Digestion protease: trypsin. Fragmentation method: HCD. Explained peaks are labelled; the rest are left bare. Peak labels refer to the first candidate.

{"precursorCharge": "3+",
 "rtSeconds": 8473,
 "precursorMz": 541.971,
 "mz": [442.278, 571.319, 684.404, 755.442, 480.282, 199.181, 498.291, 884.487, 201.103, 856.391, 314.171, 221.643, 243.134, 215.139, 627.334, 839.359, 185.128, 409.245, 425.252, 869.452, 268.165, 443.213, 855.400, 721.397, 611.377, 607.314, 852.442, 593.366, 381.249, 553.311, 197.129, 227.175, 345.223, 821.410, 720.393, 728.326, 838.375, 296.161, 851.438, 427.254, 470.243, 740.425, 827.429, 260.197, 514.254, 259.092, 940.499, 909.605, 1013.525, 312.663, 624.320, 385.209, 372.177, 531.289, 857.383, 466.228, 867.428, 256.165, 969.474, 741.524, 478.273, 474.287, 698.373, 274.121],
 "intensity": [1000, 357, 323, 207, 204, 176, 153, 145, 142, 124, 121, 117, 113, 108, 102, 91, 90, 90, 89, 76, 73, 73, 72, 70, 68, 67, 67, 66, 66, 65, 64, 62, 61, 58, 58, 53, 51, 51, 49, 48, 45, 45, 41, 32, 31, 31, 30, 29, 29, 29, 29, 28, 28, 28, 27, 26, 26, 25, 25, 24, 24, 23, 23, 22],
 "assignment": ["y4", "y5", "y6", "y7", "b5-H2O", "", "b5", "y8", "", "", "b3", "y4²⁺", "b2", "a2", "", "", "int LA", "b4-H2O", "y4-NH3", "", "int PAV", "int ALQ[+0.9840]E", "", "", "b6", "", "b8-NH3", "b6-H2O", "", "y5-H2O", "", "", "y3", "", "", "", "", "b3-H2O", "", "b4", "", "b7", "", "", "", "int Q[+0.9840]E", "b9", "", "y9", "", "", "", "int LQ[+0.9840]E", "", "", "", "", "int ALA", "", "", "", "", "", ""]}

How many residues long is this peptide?
It contains 15 residues.

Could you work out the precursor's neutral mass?
Result 1622.891 Da; calc: (m/z − 1.00728) × 3.

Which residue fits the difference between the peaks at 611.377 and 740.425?
Gap 129.048: glutamine (Q) with deamidation, residue mass 129.043.

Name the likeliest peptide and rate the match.
ELALALQ[+0.9840]EALEPAVR
Probability correct: 99%